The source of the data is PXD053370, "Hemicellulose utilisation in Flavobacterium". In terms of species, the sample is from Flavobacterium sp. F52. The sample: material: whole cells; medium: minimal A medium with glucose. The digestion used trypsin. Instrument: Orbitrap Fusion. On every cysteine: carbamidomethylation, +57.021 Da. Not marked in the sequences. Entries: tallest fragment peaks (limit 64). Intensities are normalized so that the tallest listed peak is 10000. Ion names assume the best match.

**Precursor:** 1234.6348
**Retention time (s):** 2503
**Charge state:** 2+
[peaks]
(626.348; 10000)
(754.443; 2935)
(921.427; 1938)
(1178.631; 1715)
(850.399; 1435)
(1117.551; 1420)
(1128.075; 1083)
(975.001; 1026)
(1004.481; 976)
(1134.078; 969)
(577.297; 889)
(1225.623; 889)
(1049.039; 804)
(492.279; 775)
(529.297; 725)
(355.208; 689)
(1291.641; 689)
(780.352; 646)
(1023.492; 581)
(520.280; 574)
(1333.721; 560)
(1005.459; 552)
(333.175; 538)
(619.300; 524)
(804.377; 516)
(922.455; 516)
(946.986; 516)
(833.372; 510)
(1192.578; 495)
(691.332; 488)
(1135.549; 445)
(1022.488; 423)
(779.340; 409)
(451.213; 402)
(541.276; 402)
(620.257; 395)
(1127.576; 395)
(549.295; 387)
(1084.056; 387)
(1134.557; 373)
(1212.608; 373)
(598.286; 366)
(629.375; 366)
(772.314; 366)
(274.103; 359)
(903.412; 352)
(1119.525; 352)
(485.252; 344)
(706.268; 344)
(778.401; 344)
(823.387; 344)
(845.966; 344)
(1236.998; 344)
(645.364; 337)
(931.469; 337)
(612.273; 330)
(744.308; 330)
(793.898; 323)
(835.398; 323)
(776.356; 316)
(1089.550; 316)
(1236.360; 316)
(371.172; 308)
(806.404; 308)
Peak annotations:
333.175,y_3 +EGK
529.297,y_5 +PV
626.348,y_6 +P
754.443,y_7 +K
1333.721,y_12
975.001,y_19^2
1084.056,y_21^2 +AF
1127.576,y_22^2 +S
520.280,b_5
577.297,b_6 +G
850.399,b_9 +SDA
921.427,b_10 +A
1022.488,b_11 +T
1135.549,b_12 +I
1192.578,b_13 +G
1291.641,b_14 +V
903.412,b_10-18
1004.481,b_11-18
1117.551,b_12-18
492.279,a_5
1225.623,prec-18^2
274.103,int(SDA)
Ranking:
  ITSAFGSDAATIGVFFEKPPVEGK (prob. 0.99)
Formula: C114H174N26O35; Mass error: -3.4 ppm; Share of listed intensity explained: 59%; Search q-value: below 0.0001; Neutral mass: 2467.255 Da; Residues whose order the peaks leave open: I1-T2, A4-F5, S7-A9, F15-E17, P20-V21, E22-K24